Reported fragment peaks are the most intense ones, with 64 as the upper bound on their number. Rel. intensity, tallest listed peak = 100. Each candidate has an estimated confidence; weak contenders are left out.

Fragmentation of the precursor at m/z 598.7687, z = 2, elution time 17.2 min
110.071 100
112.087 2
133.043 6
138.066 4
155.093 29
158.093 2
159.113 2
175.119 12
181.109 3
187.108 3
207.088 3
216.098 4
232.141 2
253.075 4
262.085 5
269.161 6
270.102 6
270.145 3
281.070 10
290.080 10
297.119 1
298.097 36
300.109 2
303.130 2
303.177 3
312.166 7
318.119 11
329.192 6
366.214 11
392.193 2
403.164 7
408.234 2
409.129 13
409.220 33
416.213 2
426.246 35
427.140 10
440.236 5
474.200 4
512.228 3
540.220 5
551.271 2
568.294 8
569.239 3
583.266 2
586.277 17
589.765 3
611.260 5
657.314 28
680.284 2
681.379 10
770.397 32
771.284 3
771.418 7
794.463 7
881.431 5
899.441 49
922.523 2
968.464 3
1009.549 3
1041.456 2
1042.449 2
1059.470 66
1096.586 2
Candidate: HC(cam)ELAC(cam)PPGR 0.99
Mass error: +0.2 ppm | Backbone bonds with an ion: 9 of 9 | Stretches of unproven order: none
Matched peaks: y1 175.119, y2 232.141, y3 329.192, y4 426.246, y5 586.277, y6 657.314, y7 770.397, y8 899.441, y9 1059.470, b2 298.097, b3 427.140, b4 540.220, b5 611.260, b6 771.284, y1-NH3 158.093, y3-NH3 312.166, y4-H2O 408.234, y4-NH3 409.220, y8-H2O 881.431, y9-H2O 1041.456, y9-NH3 1042.449, b3-H2O 409.129, b8-H2O(2+) 474.200, a2 270.102, a4 512.228, a5 583.266, p-H2O(2+) 589.765, int. C(cam)E-CO 262.085, int. C(cam)E 290.080, int. C(cam)EL 403.164, imm. H 110.071, imm. R-NH3 112.087, imm. C(cam) 133.043
Likely interfering peptide: VSSQLIQHQR (2+), giving b2 187.108, y2 303.177, y3 440.236, y4 568.294, y5 681.379, y6 794.463, y7 922.523, y8 1009.549, y9 1096.586

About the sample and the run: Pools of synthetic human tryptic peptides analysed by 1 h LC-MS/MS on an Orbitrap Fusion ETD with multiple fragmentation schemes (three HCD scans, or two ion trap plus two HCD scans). Recorded for this sample: run type: standard. The technique used to fragment the peptides was HCD. Origin: chemical peptide synthesis.